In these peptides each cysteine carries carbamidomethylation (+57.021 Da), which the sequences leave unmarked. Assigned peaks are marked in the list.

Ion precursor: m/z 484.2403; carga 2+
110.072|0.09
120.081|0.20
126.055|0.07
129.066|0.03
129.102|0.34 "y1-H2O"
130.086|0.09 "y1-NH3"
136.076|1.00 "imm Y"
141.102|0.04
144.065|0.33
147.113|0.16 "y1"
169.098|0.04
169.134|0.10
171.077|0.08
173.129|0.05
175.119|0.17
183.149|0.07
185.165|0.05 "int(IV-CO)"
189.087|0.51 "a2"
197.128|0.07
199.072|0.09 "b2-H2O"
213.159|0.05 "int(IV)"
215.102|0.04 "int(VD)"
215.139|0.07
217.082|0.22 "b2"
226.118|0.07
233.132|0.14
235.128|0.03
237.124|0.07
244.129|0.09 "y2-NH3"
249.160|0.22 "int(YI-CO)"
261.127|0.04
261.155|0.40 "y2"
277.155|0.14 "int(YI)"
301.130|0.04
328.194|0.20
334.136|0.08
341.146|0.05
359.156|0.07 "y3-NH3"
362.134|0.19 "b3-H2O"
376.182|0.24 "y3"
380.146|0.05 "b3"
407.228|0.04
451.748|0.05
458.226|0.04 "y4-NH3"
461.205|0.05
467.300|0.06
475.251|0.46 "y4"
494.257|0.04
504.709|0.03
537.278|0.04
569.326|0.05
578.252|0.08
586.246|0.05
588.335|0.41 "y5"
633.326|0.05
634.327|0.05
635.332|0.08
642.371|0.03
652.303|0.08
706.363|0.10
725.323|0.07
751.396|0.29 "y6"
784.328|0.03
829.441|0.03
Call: DTYIVDNK (high, 99%)
Modifications: none
Elemental formula: C42H66N10O16
Matched intensity: 62%
Cleavages seen: 6 of 7
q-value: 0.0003
Source protein: Pyrimidine-specific carbamoyl phosphate synthase-aspartate carbamoyl transferase (URA2, A0A1D8PTD1)
Location: 2153-2160
Taxon: Candida albicans
Observed mass: 966.466 Da
Stretches of unproven order: D1-T2

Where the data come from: Peptides were generated by digestion with trypsin. Fragmentation was carried out by HCD.